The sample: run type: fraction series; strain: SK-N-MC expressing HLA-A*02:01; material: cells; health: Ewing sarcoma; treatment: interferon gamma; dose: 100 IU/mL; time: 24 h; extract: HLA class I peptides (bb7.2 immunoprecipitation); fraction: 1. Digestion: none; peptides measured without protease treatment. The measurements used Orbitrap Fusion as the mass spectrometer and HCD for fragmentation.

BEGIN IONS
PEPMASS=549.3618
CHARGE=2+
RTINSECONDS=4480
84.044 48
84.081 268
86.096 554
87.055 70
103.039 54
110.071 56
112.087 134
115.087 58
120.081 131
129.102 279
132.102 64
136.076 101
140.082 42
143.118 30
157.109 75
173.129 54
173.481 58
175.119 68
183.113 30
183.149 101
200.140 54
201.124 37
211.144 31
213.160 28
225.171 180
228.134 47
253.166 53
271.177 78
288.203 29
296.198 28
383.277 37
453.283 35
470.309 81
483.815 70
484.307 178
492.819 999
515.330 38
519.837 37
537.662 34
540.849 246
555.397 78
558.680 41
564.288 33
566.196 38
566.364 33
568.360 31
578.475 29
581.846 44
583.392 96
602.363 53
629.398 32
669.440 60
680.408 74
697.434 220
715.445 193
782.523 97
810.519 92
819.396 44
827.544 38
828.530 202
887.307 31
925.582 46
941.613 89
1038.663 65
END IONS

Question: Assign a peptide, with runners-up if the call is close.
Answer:
  RLLVTNLRI 99%

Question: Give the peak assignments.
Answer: L/I immonium = 86.096 | N immonium = 87.055 | R-NH3 immonium = 112.087 | y1 = 132.102 | b2-NH3 = 253.166 | y2-NH3 = 271.177 | y2 = 288.203 | b3 = 383.277 | b8 2+ = 483.815 | y4 = 515.330 | prec-NH3 2+ = 540.849 | a5 = 555.397 | b5-NH3 = 566.364 | b5 = 583.392 | a6 = 669.440 | b6-NH3 = 680.408 | b6 = 697.434 | y6 = 715.445 | a7 = 782.523 | b7 = 810.519 | y7 = 828.530 | y8 = 941.613

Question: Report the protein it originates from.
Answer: BBSome complex member BBS5 (BBS5, Q8N3I7), residues 49 to 57.

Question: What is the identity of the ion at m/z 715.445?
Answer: The signal at m/z 715.445 is annotated y6: the last 6 residues (VTNLRI), charge 1+.

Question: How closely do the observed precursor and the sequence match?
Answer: That is an error of +0.9 ppm, since the calculated m/z is 549.3613.